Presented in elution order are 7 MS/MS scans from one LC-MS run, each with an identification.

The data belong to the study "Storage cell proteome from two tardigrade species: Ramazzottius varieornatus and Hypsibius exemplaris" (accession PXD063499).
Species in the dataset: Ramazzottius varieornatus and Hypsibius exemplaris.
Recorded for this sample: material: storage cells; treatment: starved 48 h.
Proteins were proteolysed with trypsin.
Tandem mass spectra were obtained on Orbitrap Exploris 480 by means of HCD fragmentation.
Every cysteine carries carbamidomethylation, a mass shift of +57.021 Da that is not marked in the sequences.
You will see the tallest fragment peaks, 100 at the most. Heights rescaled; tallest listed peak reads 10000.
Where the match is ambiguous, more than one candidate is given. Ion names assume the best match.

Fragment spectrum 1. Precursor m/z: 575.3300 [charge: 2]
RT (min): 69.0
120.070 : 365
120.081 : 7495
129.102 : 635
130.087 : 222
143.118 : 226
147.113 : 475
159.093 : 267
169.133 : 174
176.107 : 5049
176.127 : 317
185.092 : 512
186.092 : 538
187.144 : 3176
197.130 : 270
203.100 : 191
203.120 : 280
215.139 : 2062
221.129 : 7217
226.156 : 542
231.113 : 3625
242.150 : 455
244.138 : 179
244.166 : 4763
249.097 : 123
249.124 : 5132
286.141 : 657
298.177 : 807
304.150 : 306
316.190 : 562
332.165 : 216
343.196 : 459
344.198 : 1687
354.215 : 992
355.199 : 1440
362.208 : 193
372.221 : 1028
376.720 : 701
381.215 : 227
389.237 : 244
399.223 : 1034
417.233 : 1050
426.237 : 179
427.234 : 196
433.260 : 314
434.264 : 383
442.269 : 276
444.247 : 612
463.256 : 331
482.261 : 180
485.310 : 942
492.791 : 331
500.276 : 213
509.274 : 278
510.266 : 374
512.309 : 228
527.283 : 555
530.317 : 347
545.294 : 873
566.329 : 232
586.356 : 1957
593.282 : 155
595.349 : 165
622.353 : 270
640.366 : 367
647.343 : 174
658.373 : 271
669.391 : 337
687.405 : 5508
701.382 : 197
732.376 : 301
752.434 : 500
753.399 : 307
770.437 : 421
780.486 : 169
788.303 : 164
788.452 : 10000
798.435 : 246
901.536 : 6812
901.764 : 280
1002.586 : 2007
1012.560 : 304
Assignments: 147.113 = y1 | 244.166 = y2 | 372.221 = y3 | 485.310 = y4 | 586.356 = y5 | 687.405 = y6 | 788.452 = y7 | 901.536 = y8 | 1002.586 = y9 | 249.124 = b2 | 362.208 = b3 | 463.256 = b4 | 129.102 = y1-H2O | 130.087 = y1-NH3 | 226.156 = y2-H2O | 354.215 = y3-H2O | 355.199 = y3-NH3 | 669.391 = y6-H2O | 770.437 = y7-H2O | 442.269 = y8-H2O++ | 492.791 = y9-H2O++ | 231.113 = b2-H2O | 344.198 = b3-H2O | 647.343 = b6-H2O | 221.129 = a2 | 566.329 = parent-H2O++ | 187.144 = TI-CO internal | 197.130 = TI-H2O internal | 215.139 = TI internal | 242.150 = LQ internal | 286.141 = TTT-H2O internal | 298.177 = TIT-H2O internal | 304.150 = TTT internal | 316.190 = TIT internal | 343.196 = TLQ internal | 417.233 = TITT internal | 444.247 = TTLQ internal | 120.081 = immonium F
Top hit: FTITTTLQPK
Estimated confidence: 0.99

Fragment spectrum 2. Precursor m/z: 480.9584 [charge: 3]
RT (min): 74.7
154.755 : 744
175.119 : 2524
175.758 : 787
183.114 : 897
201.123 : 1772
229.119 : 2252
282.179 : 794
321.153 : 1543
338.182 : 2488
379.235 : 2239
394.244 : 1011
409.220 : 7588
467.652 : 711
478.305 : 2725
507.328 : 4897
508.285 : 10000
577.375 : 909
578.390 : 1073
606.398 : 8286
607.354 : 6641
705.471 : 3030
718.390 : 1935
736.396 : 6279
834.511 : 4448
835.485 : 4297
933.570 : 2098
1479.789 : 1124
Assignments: 175.119 = y1 | 338.182 = y2 | 409.220 = y3 | 508.285 = y4 | 607.354 = y5 | 736.396 = y6 | 394.244 = b4 | 507.328 = b5 | 606.398 = b6 | 705.471 = b7 | 834.511 = b8 | 933.570 = b9 | 321.153 = y2-NH3 | 718.390 = y6-H2O | 201.123 = VE-CO internal | 229.119 = VE internal | 282.179 = PAL internal | 379.235 = PPAL internal | 478.305 = PPALV internal
Top hit: KPPALVVEVVAYR
Estimated confidence: 0.99

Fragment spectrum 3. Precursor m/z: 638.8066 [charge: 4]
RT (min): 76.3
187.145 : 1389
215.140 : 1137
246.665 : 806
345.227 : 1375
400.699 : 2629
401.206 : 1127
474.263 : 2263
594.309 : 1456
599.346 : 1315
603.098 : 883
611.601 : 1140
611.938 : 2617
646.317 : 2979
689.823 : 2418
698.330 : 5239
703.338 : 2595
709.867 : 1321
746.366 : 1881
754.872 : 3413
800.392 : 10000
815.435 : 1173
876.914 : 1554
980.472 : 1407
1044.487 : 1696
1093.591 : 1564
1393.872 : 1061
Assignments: 345.227 = y3 | 474.263 = y4 | 646.317 = y6 | 703.338 = y7 | 800.392 = y8 | 400.699 = y8++ | 215.140 = b2 | 599.346 = b5 | 815.435 = b7 | 1044.487 = b9 | 698.330 = b12++ | 754.872 = b13++ | 876.914 = b15++ | 689.823 = b12-NH3++ | 746.366 = b13-NH3++ | 187.145 = a2
Top hit: TLRDLTDNDDVHIPM[Oxidation]PGGDEGLR
Estimated confidence: 0.99

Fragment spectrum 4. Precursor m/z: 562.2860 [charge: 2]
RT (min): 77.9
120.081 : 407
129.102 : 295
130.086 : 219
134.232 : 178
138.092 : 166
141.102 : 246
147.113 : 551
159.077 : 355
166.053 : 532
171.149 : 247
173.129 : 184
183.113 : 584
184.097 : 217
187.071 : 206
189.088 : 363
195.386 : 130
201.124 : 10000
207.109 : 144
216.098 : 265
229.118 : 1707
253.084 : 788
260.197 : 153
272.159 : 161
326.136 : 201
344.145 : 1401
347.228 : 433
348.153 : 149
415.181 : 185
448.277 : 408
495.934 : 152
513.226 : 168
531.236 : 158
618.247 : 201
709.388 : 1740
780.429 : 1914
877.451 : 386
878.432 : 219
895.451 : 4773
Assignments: 147.113 = y1 | 260.197 = y2 | 347.228 = y3 | 448.277 = y4 | 709.388 = y6 | 780.429 = y7 | 895.451 = y8 | 229.118 = b2 | 344.145 = b3 | 415.181 = b4 | 129.102 = y1-H2O | 130.086 = y1-NH3 | 878.432 = y8-NH3 | 326.136 = b3-H2O | 201.124 = a2 | 159.077 = DA-CO internal | 187.071 = DA internal | 189.088 = TS internal | 216.098 = NT internal | 120.081 = immonium F
Top hit: DLDAFNTSLK
Estimated confidence: 0.99

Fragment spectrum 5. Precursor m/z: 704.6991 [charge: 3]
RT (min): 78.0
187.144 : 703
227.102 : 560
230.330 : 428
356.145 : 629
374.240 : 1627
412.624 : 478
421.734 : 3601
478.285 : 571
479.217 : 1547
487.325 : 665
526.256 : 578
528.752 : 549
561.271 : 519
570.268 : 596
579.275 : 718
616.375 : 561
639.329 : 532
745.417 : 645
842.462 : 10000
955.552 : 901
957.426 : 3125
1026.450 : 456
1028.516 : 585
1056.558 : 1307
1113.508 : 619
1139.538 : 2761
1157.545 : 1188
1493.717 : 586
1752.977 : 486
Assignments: 374.240 = y4 | 487.325 = y5 | 745.417 = y7 | 842.462 = y8 | 421.734 = y8++ | 955.552 = y9 | 957.426 = b9 | 479.217 = b9++ | 528.752 = b10++ | 1157.545 = b11 | 579.275 = b11++ | 1139.538 = b11-H2O | 570.268 = b11-H2O++ | 227.102 = PE internal | 356.145 = PEE internal
Top hit: ISTHSNTTDVTLPEELGLGK
Estimated confidence: 0.90

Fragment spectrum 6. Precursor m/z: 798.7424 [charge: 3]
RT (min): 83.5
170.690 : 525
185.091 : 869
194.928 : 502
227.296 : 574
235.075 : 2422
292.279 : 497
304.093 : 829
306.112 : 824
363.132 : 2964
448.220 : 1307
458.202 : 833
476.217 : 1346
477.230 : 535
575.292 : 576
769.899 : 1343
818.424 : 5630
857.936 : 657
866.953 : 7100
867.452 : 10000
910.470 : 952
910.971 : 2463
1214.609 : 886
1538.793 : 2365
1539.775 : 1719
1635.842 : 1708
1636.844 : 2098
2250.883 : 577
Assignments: 1214.609 = y11 | 1538.793 = y14 | 769.899 = y14++ | 1635.842 = y15 | 818.424 = y15++ | 866.953 = y16++ | 910.470 = y17++ | 235.075 = b2 | 306.112 = b3 | 363.132 = b4 | 476.217 = b5 | 575.292 = b6 | 458.202 = b5-H2O | 448.220 = a5 | 185.091 = SP internal | 867.452 = y16++ isotope | 1636.844 = y15 isotope
Top hit: SM[Oxidation]AGIVSPPPNLNTELHSLSASR
Estimated confidence: 0.90

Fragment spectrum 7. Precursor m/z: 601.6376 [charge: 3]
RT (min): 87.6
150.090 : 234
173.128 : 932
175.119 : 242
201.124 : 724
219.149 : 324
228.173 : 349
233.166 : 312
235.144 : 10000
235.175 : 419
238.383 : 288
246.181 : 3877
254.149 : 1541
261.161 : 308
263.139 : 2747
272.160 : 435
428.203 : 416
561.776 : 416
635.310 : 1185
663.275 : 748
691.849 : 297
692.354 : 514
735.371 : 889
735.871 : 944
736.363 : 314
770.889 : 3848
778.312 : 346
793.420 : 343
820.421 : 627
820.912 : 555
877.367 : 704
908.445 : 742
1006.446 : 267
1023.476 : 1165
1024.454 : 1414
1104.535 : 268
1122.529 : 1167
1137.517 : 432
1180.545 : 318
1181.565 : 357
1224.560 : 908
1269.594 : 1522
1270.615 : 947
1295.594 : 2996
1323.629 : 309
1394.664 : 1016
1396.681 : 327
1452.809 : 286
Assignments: 246.181 = y2 | 793.420 = y6 | 908.445 = y7 | 1023.476 = y8 | 561.776 = y9++ | 635.310 = y10++ | 691.849 = y11++ | 735.371 = y12++ | 770.889 = y13++ | 820.421 = y14++ | 263.139 = b2 | 228.173 = y2-H2O | 1006.446 = y8-NH3 | 1104.535 = y9-H2O | 235.144 = a2 | 173.128 = SL-CO internal | 201.124 = SL internal | 233.166 = LF-CO internal | 254.149 = ASL-H2O internal | 261.161 = LF internal | 272.160 = ASL internal | 735.871 = y12++ isotope
Top hit: YVASLFVDDRFEDVK
Estimated confidence: 0.99